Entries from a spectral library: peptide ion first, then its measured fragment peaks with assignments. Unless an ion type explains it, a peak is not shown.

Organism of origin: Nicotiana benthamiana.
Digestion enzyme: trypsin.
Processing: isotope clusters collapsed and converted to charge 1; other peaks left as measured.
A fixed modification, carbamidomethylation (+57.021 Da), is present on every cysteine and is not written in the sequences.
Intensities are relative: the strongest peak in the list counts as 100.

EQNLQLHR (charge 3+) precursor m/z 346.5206
101.07   4 "imm(Q)"; 102.05   10 "a1"; 110.07   12 "imm(H)"; 112.09   2 "imm(R-NH3)"; 158.09   4 "y1-NH3"
175.12   26 "y1"; 240.10   5 "b2-H2O"; 312.18   8 "y2"; 354.14   2 "b3-H2O"; 425.26   9 "y3"
432.22   100 "b7++"; 536.29   7 "y4-NH3"; 553.32   9 "y4"; 666.40   4 "y5"; 763.42   1 "y6-NH3"
780.45   3 "y6"; 891.48   6 "y7-NH3"
How sure: 99%

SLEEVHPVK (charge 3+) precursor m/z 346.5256
102.05   10 "imm(E)"; 110.07   31 "imm(H)"; 129.10   43 "y1-H2O"; 130.09   36 "y1-NH3"; 147.11   65 "y1"
173.13   100 "a2"; 201.12   13 "b2"; 232.14   3 "y4-NH3++"; 240.65   4 "y4++"; 246.18   11 "y2"
343.23   45 "y3"; 366.18   4 "internal EVH"; 419.23   3 "y7++"; 462.28   8 "y4-H2O"; 480.29   6 "y4"
579.36   6 "y5"; 690.39   6 "y6-H2O"; 708.41   7 "y6"; 819.44   33 "y7-H2O"; 837.45   3 "y7"
How sure: 99%

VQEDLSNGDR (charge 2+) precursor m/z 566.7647
101.07   3 "imm(Q)"; 102.05   3 "imm(E)"; 175.12   16 "y1"; 200.14   2 "a2"; 201.12   3 "internal LS"
211.11   17 "b2-NH3"; 228.13   28 "b2"; 258.11   5 "internal QE"; 273.12   4 "y2-NH3"; 347.17   4 "y3"
357.18   2 "b3"; 461.21   6 "y4"; 472.21   3 "b4"; 517.23   2 "y9++"; 531.22   1 "y5-NH3"
548.24   26 "y5"; 661.33   26 "y6"; 776.35   27 "y7"; 887.38   10 "y8-H2O"; 905.40   100 "y8"
1015.44   31 "y9-H2O"; 1016.43   19 "y9-NH3"; 1033.46   10 "y9"
How sure: 99%